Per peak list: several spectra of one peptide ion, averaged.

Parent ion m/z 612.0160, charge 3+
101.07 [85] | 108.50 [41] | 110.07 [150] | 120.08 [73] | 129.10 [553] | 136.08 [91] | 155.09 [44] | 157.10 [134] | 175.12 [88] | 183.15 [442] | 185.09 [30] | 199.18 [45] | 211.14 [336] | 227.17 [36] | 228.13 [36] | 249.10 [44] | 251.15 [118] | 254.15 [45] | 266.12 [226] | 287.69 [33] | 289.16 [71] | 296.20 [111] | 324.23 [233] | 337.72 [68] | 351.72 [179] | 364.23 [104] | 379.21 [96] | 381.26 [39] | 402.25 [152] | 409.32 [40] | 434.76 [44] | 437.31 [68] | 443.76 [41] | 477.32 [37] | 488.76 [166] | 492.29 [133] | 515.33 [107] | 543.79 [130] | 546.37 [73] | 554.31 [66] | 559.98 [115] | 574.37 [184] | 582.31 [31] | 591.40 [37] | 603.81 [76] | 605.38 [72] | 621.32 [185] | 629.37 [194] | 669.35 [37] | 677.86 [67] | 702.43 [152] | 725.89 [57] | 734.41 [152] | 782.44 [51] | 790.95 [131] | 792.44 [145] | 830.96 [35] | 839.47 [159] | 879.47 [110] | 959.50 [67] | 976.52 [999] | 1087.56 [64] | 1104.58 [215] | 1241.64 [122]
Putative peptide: (+43.01)-IPLLIHQPSYNLLNR
Reliability: almost certain, 99%
Modifications: carbamylation on the N-terminus
Chemical formula: C84H136N24O22
Calculated mass: 1833.0261 Da
Intensity explained: 86%
Bonds covered: 14 of 14
Protein match: L-glyceraldehyde 3-phosphate reductase (gpr, Q46851)
Residues: 187-201
Labelled peaks: 101.07 [imm(Q)]; 110.07 [imm(H)]; 129.10 [a1]; 136.08 [imm(Y)]; 157.10 [b1]; 175.12 [y1]; 183.15 [int. PL-CO]; 185.09 [int. PS]; 199.18 [int. LL-CO]; 211.14 [int. PL]; 227.17 [int. LL]; 228.13 [int. NL]; 251.15 [int. IH]; 254.15 [b2]; 266.12 [int. HQ]; 289.16 [y2]; 324.23 [int. PLL]; 364.23 [int. LIH]; 379.21 [int. IHQ]; 402.25 [y3]; 437.31 [int. PLLI]; 477.32 [int. LLIH]; 488.76 [y8++]; 492.29 [int. LIHQ]; 515.33 [y4]; 543.79 [y9-H2O++]; 559.98 [y14+++]; 574.37 [int. PLLIH]; 621.32 [y10++]; 629.37 [y5]; 669.35 [y11-NH3++]; 677.86 [y11++]; 702.43 [int. PLLIHQ]; 725.89 [y12-NH3++]; 734.41 [y12++]; 782.44 [y13-NH3++]; 790.95 [y13++]; 792.44 [y6]; 830.96 [y14-NH3++]; 839.47 [y14++]; 879.47 [y7]; 959.50 [y8-NH3]; 976.52 [y8]; 1087.56 [y9-NH3]; 1104.58 [y9]; 1241.64 [y10]

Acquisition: Sample source (organism): Escherichia coli. MS2 fragmentation method: HCD.